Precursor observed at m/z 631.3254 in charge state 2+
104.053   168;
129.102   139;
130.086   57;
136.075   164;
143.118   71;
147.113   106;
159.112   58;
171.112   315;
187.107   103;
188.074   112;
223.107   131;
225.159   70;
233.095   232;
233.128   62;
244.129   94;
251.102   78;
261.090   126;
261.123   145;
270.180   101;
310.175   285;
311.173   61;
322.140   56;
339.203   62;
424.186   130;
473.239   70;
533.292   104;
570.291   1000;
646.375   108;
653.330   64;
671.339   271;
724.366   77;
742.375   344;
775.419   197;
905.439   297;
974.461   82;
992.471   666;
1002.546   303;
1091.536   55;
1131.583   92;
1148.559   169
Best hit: LGVSYATPYYK, high
PTMs: none
Calculated mass: 1260.6390 Da
Error: -2.2 ppm
Organism: Segatella baroniae
Fragment annotation:
ion	m/z
y_1-H2O	129.102
y_1-NH3	130.086
imm(Y)	136.075
a_2	143.118
y_1	147.113
internal VS-CO	159.112
b_2	171.112
internal VS	187.107
internal SY-CO	223.107
internal PY-CO	233.128
internal GVS	244.129
internal SY	251.102
internal PY	261.123
b_3	270.180
y_2	310.175
internal SYA	322.140
b_4-H2O	339.203
internal PYY	424.186
y_3	473.239
y_4	570.291
y_5-H2O	653.330
y_5	671.339
y_6-H2O	724.366
y_6	742.375
y_7	905.439
y_8-H2O	974.461
y_8	992.471
y_9	1091.536
y_10	1148.559
Likely interfering peptide: MEGGIEIADTVK/2 at m/z 631.82, with b_2 261.090, y_5 533.292, y_6 646.375, y_7 775.419, y_10 1002.546, y_11 1131.583

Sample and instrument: The sample was taken from Segatella baroniae B14. Sample details: strain: B14; material: cells; medium: M2-B. Proteolysis: trypsin. Instrument used: Q Exactive HF. Fragmentation used: HCD.